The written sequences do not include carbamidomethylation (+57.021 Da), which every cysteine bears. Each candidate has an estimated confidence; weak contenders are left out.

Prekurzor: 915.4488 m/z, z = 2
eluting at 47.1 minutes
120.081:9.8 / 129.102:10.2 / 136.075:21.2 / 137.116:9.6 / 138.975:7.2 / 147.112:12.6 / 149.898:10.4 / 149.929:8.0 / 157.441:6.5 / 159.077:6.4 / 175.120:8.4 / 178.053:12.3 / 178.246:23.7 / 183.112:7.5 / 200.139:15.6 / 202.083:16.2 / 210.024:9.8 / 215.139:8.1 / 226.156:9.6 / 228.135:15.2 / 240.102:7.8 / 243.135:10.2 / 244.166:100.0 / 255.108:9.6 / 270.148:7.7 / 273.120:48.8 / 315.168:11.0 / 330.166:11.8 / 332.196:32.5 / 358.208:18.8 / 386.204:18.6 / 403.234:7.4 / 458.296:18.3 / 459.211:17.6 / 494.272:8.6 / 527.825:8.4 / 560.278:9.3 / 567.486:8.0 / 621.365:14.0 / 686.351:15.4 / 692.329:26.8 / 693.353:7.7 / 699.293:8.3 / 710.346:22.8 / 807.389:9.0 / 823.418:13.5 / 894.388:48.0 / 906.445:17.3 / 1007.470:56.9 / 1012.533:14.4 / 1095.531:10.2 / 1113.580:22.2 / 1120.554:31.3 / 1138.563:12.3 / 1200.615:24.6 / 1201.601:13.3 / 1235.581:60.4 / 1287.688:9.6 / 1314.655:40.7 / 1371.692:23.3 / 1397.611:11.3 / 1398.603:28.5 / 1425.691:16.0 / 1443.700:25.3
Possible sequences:
#1 TDLEK[Label:13C(6)15N(2)]DIISDTSGDFR[Label:13C(6)15N(4)]: 98%
PTMs: a heavy SILAC label on K5 and a heavy SILAC label on R16
Share of listed intensity explained: 36%
Bonds covered: 8 of 15
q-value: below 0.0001
Order not shown by the fragments: T1-L3, S9-D10, T11-D14, F15-R16
Interpreted peaks: imm. F (120.081); y2-NH3 (315.168); b3 (330.166); y2 (332.196); b4 (459.211); DLEK[Label:13C(6)15N(2)] internal (494.272); y12++ (686.351); y6 (692.329); b6 (710.346); b7 (823.418); y8 (894.388); parent-H2O++ (906.445); y9 (1007.470); y10 (1120.554); b10 (1138.563); y11 (1235.581); y12 (1371.692)
Looks chimeric with: ASNLENSTYDLYTIPK/2 at m/z 914.95, with y1 (147.112); b2 (159.077); y2 (244.166); b3 (273.120); b4 (386.204); y4 (458.296); y5 (621.365); y8 (1012.533); y9 (1113.580); y10 (1200.615); y11 (1314.655); y12 (1443.700)

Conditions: Organism of origin: Homo sapiens. Experimental condition: strain: PC-3; material: cells; extract: streptavidin pull-down of APEX-biotinylated proteins; silac mix: light empty-vector APEX control and heavy APEX-G3BP1. Digestion: trypsin. How were the spectra acquired? On Orbitrap Fusion Lumos, using HCD.